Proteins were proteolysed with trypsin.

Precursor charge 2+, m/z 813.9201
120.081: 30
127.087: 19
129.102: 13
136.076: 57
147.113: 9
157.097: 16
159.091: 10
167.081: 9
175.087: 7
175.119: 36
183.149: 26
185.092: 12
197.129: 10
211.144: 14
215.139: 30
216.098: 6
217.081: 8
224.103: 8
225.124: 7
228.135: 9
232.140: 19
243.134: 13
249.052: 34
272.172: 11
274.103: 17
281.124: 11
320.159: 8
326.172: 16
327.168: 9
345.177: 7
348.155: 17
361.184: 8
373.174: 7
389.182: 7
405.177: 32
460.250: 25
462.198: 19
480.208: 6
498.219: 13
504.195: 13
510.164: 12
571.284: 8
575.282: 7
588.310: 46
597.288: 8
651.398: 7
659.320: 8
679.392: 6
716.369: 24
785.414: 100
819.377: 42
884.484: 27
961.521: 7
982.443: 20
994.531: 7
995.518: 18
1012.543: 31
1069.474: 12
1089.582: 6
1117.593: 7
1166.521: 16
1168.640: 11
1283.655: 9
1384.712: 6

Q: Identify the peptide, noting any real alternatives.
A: ELTDGVQVPLDVEGR, probability 99%

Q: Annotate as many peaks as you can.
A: 175.119 = y1, 215.139 = a2, 225.124 = b2-H2O, 232.140 = y2, 243.134 = b2, 274.103 = internal TDG, 326.172 = b3-H2O, 361.184 = y3, 373.174 = internal TDGV, 460.250 = y4, 498.219 = b5-H2O, 575.282 = y5, 597.288 = b6-H2O, 785.414 = y7, 884.484 = y8, 994.531 = y9-H2O, 995.518 = y9-NH3, 1012.543 = y9, 1168.640 = y11, 1283.655 = y12, 1384.712 = y13

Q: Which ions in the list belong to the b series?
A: b2.

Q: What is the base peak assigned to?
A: mz=785.414; ion=y7; description=the last 7 residues (PLDVEGR), charge 1+

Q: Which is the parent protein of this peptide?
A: FAD dependent oxidoreductase domain-containing protein (PTSG_12619, F2UHH9, Salpingoeca rosetta), residues 248 to 262.

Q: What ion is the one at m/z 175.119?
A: The m/z 175.119 peak is y1, meaning the last residue (R), charge 1+.